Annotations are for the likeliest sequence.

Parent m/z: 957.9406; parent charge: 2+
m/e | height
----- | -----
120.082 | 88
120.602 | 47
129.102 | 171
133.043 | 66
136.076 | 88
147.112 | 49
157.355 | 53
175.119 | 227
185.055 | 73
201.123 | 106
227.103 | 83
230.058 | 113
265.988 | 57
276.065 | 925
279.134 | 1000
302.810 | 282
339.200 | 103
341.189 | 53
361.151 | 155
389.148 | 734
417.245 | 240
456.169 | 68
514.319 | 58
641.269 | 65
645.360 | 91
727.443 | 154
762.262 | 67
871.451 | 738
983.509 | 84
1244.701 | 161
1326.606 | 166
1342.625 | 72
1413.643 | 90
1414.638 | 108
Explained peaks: 175.119: y1 +R, 417.245: y3 +IE, 645.360: y5 +ID, 871.451: y7 +PE, 1326.606: y11, 1413.643: y12 +S, 276.065: b2 +C[Carbamidomethyl]D, 389.148: b3 +L, 133.043: a1, 361.151: a3, 201.123: IS internal, 227.103: PE internal, 456.169: PEND internal, 1414.638: y12 M+1
Best hit: C[Carbamidomethyl]DLISPENDPEIDIER - 0.99
Modified residues: carbamidomethylation on C1
Matched intensity: 57%
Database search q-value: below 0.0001

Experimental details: Organisms in this study: Candida albicans and Proteus mirabilis HI4320. Experimental condition: strain: HI4320; medium: KBM cell culture medium; treatment: none (unconditioned medium); time: 5 h. Digestion protease: trypsin. Source instrument: Q Exactive HF.